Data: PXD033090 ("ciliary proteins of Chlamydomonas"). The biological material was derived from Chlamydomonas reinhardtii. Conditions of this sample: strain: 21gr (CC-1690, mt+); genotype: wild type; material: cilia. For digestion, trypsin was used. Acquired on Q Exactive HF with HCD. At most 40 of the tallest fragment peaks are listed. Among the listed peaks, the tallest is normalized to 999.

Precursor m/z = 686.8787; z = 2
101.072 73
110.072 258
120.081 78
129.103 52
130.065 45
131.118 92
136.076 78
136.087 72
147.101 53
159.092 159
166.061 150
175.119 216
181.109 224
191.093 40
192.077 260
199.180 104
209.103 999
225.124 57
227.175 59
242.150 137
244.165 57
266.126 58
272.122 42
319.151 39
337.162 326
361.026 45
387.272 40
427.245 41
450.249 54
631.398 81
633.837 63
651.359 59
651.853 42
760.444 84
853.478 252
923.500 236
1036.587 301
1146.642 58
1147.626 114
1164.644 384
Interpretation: AHQLYEMILVR
Confidence: secure, 99%
Alternative assignments: n/a
Precursor error: +7.0 ppm
Bond coverage: 8 of 10
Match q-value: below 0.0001
Neutral mass: 1371.743 Da
Residues the ladder does not order: M7-I8, L9-V10
Labelled peaks:
ion	m/z
imm(Q)	101.07
imm(H)	110.07
imm(Y)	136.08
y1	175.12
a2	181.11
b2-H2O	191.09
int. IL-CO	199.18
b2	209.10
int. IL	227.18
int. QL	242.15
int. HQ	266.13
b3-H2O	319.15
b3	337.16
y3	387.27
b4	450.25
y5	631.40
y10^2	651.36
y6	760.44
y7	923.50
y8	1036.59
y9-H2O	1146.64
y9-NH3	1147.63
y9	1164.64